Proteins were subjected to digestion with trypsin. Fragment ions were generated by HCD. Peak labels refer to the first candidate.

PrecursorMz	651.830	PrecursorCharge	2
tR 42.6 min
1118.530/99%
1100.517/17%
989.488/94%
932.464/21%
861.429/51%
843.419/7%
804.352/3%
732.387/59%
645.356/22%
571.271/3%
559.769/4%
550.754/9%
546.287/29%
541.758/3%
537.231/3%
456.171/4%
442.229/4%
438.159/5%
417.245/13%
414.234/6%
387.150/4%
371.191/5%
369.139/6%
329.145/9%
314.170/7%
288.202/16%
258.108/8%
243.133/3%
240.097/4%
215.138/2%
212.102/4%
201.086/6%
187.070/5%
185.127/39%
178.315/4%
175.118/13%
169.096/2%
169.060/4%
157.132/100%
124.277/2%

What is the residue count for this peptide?
Residue count: 12.

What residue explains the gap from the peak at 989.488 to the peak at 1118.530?
Subtraction gives 129.042, which matches the residue mass of glutamate (E) (129.043).

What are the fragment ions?
175.118: y1
288.202: y2
417.245: y3
546.287: y4
645.356: y5
732.387: y6
861.429: y7
932.464: y8
989.488: y9
1118.530: y10
559.769: y10^2
185.127: b2
314.170: b3
371.191: b4
442.229: b5
571.271: b6
843.419: y7-18
1100.517: y10-18
157.132: a2
414.234: a5
169.060: int EG-18
187.070: int EG
201.086: int AE
215.138: int IE-28
240.097: int EGA-18
243.133: int IE
258.108: int EGA
387.150: int EGAE

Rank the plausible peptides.
AIEGAESVEEIR 99%

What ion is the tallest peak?
The peak at m/z 157.132 comes from a2, that is, the first 2 residues (AI), charge 1+, minus CO.